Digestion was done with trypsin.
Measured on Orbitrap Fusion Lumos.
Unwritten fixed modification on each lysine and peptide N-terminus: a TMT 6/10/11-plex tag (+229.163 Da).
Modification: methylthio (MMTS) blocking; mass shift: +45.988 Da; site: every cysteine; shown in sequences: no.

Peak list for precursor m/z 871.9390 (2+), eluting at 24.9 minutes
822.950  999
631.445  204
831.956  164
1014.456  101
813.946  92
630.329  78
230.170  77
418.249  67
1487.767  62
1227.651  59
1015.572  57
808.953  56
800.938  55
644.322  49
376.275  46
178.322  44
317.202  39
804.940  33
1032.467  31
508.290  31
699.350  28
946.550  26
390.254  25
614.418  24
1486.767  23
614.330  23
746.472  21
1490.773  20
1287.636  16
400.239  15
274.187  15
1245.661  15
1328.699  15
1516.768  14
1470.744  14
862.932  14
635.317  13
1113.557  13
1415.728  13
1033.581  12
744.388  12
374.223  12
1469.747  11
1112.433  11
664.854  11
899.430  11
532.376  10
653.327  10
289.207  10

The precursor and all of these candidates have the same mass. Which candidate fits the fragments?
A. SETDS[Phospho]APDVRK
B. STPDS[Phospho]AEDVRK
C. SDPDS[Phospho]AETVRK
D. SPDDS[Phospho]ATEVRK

The answer is B, STPDS[Phospho]AEDVRK. Count the b and y ions that match: 6 for A, 10 for B, 5 for C and 5 for D.

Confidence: almost certain
Interpreted peaks:
376.28	y1
532.38	y2
631.45	y3
746.47	y4
946.55	y6
1113.56	y7
317.20	b1
418.25	b2
630.33	b4
1112.43	b8
614.42	y3-NH3
1015.57	y7-H3PO4
508.29	y7-H3PO4++
1227.65	y9-H3PO4
614.33	y9-H3PO4++
1328.70	y10-H3PO4
664.85	y10-H3PO4++
400.24	b2-H2O
699.35	b5-H3PO4
899.43	b7-H3PO4
1014.46	b8-H3PO4
635.32	b10-H3PO4++
289.21	a1
390.25	a2
822.95	prec-H3PO4++
862.93	prec-H2O++
230.17	tag ion